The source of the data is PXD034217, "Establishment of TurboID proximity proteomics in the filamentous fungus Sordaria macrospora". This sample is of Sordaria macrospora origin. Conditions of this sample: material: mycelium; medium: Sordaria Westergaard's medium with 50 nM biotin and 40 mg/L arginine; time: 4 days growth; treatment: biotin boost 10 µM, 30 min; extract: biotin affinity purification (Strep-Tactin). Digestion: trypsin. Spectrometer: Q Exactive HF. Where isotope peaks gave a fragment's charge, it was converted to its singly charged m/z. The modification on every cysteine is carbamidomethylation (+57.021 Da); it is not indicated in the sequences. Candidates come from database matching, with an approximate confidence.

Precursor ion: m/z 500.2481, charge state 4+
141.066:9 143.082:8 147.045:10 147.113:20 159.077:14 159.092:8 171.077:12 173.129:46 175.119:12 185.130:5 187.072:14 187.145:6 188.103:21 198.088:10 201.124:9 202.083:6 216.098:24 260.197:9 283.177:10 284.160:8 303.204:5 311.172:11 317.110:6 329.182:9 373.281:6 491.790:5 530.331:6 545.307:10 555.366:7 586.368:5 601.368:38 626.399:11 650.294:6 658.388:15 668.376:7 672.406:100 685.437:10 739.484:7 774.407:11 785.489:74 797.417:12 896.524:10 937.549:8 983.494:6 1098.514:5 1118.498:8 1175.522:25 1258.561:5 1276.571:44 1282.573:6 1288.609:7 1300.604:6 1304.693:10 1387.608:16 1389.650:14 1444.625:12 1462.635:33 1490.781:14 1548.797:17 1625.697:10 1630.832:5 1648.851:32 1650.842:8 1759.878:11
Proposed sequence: YGETGWD[Dehydrated]HREPSLDIIK
ID confidence: 0.70
Competing matches: YGETGWDHRE[Dehydrated]PSLDIIK [0.10]; YGETGWDHREPSLD[Dehydrated]IIK [0.05]
From protein: Biotin carboxylase (SMACR_09567, A0A8S8ZG96); Residues: 1051-1067; Measured neutral mass: 1996.963 Da
Explained peaks (top candidate): 147.11: y1, 159.09: imm. W, 187.15: y3++, 260.20: y2, 373.28: y3, 774.41: y13++, 785.49: y7, 896.52: y8-H2O, 1304.69: y11, 1490.78: y12, 1625.70: b14, 1630.83: y14-H2O, 1648.85: y14, 1759.88: y15-H2O